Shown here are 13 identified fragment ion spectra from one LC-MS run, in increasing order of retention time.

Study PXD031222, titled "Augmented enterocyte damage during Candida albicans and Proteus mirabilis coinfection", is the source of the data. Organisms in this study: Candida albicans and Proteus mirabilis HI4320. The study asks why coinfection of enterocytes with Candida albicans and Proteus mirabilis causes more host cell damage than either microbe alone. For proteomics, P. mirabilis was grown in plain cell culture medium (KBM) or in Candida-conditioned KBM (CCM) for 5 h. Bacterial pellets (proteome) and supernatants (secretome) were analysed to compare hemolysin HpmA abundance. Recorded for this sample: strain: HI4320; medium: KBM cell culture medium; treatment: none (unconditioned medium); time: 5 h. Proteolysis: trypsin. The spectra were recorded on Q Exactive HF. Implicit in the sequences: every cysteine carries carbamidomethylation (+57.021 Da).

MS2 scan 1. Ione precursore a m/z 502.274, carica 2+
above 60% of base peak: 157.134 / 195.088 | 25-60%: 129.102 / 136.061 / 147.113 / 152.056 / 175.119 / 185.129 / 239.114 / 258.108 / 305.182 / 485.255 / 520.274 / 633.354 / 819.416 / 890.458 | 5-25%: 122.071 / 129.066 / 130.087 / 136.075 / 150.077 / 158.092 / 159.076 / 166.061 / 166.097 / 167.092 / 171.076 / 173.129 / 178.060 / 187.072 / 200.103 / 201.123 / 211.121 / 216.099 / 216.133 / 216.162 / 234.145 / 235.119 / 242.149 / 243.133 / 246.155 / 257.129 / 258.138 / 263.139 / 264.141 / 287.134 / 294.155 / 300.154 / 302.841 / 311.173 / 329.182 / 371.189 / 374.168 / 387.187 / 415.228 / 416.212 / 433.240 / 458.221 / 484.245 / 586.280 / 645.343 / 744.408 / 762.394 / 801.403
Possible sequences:
1. IAGELSQASK (0.99)
Share of listed intensity explained: 52%
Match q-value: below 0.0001
Explained peaks:
147.113 y1
234.145 y2
305.182 y3
433.240 y4
520.274 y5
633.354 y6
762.394 y7
819.416 y8
890.458 y9
185.129 b2
242.149 b3
371.189 b4
129.102 y1-H2O
130.087 y1-NH3
216.133 y2-H2O
415.228 y4-H2O
416.212 y4-NH3
801.403 y8-H2O
157.134 a2
258.108 internal AGE
287.134 internal SQA
300.154 internal GEL
311.173 internal LSQ-H2O
329.182 internal LSQ
374.168 internal SQAS
387.187 internal GELS
458.221 internal ELSQ

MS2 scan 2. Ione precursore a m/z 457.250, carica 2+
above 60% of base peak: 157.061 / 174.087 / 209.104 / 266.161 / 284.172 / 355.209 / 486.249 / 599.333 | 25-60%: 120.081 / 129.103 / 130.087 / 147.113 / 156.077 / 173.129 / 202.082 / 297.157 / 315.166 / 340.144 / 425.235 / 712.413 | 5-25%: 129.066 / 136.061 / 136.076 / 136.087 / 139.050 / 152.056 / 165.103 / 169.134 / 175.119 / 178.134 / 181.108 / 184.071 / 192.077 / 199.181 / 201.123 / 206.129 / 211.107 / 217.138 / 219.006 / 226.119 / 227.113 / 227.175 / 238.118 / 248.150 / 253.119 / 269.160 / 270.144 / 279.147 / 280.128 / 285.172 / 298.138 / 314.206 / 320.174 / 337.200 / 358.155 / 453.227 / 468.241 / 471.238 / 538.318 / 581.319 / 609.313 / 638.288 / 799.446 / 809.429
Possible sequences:
1. NSLLMAHK (0.99)
Share of listed intensity explained: 66%
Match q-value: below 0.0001
Explained peaks:
147.113 y1
284.172 y2
355.209 y3
486.249 y4
599.333 y5
712.413 y6
799.446 y7
202.082 b2
315.166 b3
129.103 y1-H2O
130.087 y1-NH3
266.161 y2-H2O
337.200 y3-H2O
468.241 y4-H2O
184.071 b2-H2O
297.157 b3-H2O
298.138 b3-NH3
174.087 a2
173.129 internal SL-CO
181.108 internal AH-CO
199.181 internal LL-CO
201.123 internal SL
209.104 internal AH
227.175 internal LL
314.206 internal SLL
340.144 internal MAH
453.227 internal LMAH

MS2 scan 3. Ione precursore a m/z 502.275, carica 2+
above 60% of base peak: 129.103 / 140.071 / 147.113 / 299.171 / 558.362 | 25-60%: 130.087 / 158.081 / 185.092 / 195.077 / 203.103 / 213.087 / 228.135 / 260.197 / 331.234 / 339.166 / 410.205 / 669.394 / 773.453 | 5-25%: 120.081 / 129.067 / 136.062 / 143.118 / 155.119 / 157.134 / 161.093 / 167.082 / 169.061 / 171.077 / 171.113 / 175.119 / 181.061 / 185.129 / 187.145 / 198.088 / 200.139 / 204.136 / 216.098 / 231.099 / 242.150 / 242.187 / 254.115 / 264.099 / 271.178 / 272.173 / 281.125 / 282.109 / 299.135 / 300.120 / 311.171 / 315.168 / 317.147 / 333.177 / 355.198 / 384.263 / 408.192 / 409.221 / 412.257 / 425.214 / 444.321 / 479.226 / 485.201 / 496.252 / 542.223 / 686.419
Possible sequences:
1. ETSQGGLAIK (0.99)
Share of listed intensity explained: 52%
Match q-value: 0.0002
Explained peaks:
147.113 y1
260.197 y2
331.234 y3
444.321 y4
558.362 y6
686.419 y7
773.453 y8
231.099 b2
129.103 y1-H2O
130.087 y1-NH3
242.187 y2-H2O
669.394 y7-NH3
213.087 b2-H2O
300.120 b3-H2O
485.201 b5-H2O
542.223 b6-H2O
203.103 a2
228.135 internal GGL
242.150 internal GLA
299.135 internal TSQ-H2O
299.171 internal GGLA
317.147 internal TSQ

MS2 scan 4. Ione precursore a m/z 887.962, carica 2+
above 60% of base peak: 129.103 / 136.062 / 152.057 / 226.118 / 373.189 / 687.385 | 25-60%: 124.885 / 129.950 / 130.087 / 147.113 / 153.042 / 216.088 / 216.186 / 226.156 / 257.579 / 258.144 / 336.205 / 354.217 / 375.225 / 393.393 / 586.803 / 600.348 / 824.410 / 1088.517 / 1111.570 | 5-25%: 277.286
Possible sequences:
1. KPQFVSPGQM[Oxidation]GNIVEK (0.85)
2. none of these (0.15)
Share of listed intensity explained: 46%
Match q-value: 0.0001
Explained peaks:
147.113 y1
375.225 y3
226.156 b2
354.217 b3
600.348 b5
687.385 b6
129.103 y1-H2O
130.087 y1-NH3
258.144 y2-H2O
1111.570 y11-CH4SO
336.205 b3-H2O
373.189 internal PQF

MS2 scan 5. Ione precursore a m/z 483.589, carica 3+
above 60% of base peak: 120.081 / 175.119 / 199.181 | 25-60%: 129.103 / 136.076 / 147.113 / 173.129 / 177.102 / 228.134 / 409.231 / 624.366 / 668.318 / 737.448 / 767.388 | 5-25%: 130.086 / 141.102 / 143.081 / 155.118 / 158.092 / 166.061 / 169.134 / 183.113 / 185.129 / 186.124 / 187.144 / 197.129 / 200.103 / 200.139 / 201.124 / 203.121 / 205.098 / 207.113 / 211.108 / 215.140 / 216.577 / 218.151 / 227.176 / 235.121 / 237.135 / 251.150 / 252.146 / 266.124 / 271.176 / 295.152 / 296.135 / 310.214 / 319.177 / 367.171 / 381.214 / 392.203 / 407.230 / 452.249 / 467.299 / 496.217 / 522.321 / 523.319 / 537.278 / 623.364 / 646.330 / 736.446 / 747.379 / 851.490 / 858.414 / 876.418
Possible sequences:
1. LIAAGFETGHAYAK (0.99)
Share of listed intensity explained: 38%
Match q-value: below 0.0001
Explained peaks:
147.113 y1
218.151 y2
381.214 y3
452.249 y4
646.330 y6
747.379 y7
876.418 y8
227.176 b2
129.103 y1-H2O
130.086 y1-NH3
200.139 y2-H2O
201.124 y2-NH3
858.414 y8-H2O
199.181 a2
200.103 internal AAG
266.124 internal GHA
296.135 internal TGH
367.171 internal TGHA
120.081 F immonium
136.076 Y immonium

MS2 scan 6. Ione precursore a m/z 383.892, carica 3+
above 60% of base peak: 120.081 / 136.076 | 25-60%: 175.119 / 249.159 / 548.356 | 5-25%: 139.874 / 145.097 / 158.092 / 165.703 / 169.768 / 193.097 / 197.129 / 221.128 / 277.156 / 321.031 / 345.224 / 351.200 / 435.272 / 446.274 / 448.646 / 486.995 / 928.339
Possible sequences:
1. LYLTAAATAVR (0.90)
Share of listed intensity explained: 48%
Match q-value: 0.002
Explained peaks:
175.119 y1
345.224 y3
446.274 y4
277.156 b2
158.092 y1-NH3
249.159 a2
136.076 Y immonium

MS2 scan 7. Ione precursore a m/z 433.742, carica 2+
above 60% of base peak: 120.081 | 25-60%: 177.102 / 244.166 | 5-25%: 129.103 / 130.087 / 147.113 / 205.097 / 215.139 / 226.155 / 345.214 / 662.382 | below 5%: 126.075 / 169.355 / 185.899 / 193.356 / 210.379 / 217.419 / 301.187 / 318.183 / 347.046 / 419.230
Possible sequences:
1. GFGFITPK (0.99)
Share of listed intensity explained: 94%
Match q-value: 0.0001
Explained peaks:
147.113 y1
244.166 y2
345.214 y3
662.382 y6
205.097 b2
129.103 y1-H2O
130.087 y1-NH3
226.155 y2-H2O
177.102 a2
215.139 internal IT
318.183 internal GFI
419.230 internal GFIT
120.081 F immonium

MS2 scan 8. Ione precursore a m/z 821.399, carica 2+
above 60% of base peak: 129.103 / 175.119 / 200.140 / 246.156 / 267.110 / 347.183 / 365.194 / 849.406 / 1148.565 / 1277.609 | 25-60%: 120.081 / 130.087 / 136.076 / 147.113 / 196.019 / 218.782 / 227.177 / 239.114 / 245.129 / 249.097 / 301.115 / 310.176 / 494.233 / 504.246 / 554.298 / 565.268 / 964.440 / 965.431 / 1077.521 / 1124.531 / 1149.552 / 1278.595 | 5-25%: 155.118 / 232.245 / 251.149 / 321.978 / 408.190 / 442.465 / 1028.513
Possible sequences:
1. NIHEALDMTIEEAR (0.99)
Share of listed intensity explained: 55%
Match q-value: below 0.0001
Explained peaks:
175.119 y1
246.156 y2
504.246 y4
849.406 y7
964.440 y8
1077.521 y9
1148.565 y10
1277.609 y11
365.194 b3
494.233 b4
565.268 b5
347.183 b3-H2O
200.140 a2
239.114 internal HE-CO
249.097 internal HE-H2O
251.149 internal IH
267.110 internal HE

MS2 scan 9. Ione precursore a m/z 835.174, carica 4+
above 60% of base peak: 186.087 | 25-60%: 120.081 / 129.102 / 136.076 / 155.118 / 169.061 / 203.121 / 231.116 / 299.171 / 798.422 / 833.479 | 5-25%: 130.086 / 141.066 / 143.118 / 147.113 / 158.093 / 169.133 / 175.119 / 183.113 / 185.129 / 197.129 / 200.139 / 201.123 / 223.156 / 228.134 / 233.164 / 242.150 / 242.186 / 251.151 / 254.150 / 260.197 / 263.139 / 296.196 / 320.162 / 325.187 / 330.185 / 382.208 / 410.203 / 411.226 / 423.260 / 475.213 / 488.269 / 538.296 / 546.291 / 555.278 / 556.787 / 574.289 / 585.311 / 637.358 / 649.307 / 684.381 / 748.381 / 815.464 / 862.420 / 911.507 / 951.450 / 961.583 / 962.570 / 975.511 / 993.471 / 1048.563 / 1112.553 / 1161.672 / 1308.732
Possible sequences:
1. VMVTSHLGRPTEGEYNEEFSLKPVVDYLK (0.90)
Share of listed intensity explained: 41%
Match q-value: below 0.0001
Explained peaks:
147.113 y1
260.197 y2
423.260 y3
538.296 y4
637.358 y5
833.479 y7
961.583 y8
1161.672 y10
231.116 b2
330.185 b3
129.102 y1-H2O
130.086 y1-NH3
242.186 y2-H2O
815.464 y7-H2O
203.121 a2
296.196 internal PVV
411.226 internal PVVD
574.289 internal PVVDY
120.081 F immonium
136.076 Y immonium
Likely also present: ANLAGLMDGYFHHEADIEGGQHLNVNVM[Oxidation]NR (4+, m/z 835.39): y1 175.119, b2 186.087, b3 299.171, y5 649.307, y6 748.381, y7 862.420, y8 975.511

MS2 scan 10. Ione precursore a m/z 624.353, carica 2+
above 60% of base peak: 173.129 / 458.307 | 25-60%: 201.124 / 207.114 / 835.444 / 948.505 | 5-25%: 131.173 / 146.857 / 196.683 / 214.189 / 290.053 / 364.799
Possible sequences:
1. TVVIDFDIGLR (0.90)
Share of listed intensity explained: 63%
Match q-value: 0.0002
Explained peaks:
458.307 y4
835.444 y7
948.505 y8
201.124 b2
173.129 a2

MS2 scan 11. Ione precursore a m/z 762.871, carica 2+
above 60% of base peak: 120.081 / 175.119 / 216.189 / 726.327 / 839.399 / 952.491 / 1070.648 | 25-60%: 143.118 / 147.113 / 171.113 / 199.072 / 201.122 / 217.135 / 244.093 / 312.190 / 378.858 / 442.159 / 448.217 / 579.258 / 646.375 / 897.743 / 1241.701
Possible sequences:
1. ESAGDILIFMSGER (0.90)
Share of listed intensity explained: 53%
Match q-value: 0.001
Explained peaks:
175.119 y1
448.217 y4
579.258 y5
726.327 y6
839.399 y7
952.491 y8
199.072 b2-H2O
442.159 b5-H2O
244.093 internal AGD
120.081 F immonium

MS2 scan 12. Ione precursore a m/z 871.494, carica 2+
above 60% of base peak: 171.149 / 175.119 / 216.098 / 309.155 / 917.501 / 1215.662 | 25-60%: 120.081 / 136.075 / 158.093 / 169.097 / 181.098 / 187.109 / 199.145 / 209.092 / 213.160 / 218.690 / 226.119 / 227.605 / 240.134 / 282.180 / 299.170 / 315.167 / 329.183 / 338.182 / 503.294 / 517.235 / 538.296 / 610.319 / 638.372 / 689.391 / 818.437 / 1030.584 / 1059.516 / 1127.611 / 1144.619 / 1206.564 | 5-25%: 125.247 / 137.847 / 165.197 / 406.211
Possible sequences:
1. VVSQLANLVESVQSLR (0.99)
Share of listed intensity explained: 59%
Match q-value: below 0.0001
Explained peaks:
175.119 y1
503.294 y4
689.391 y6
818.437 y7
917.501 y8
1030.584 y9
1144.619 y10
1215.662 y11
199.145 b2
158.093 y1-NH3
1127.611 y10-NH3
171.149 a2
169.097 internal VS-H2O
187.109 internal VS
213.160 internal LV
216.098 internal SQ
299.170 internal LAN
315.167 internal VSQ
329.183 internal SQL

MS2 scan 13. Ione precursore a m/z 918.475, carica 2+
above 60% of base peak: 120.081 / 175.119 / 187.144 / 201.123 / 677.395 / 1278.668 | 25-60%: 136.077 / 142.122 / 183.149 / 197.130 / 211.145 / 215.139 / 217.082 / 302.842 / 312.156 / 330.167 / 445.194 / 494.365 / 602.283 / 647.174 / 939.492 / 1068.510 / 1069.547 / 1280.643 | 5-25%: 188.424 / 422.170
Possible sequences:
1. ITDLDPLEFDLLFER (0.90)
Share of listed intensity explained: 68%
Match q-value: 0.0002
Explained peaks:
175.119 y1
677.395 y5
939.492 y7
1278.668 y10
215.139 b2
330.167 b3
197.130 b2-H2O
312.156 b3-H2O
187.144 a2
183.149 internal PL-CO
211.145 internal PL
217.082 internal TD
445.194 internal TDLD
602.283 internal PLEFD
120.081 F immonium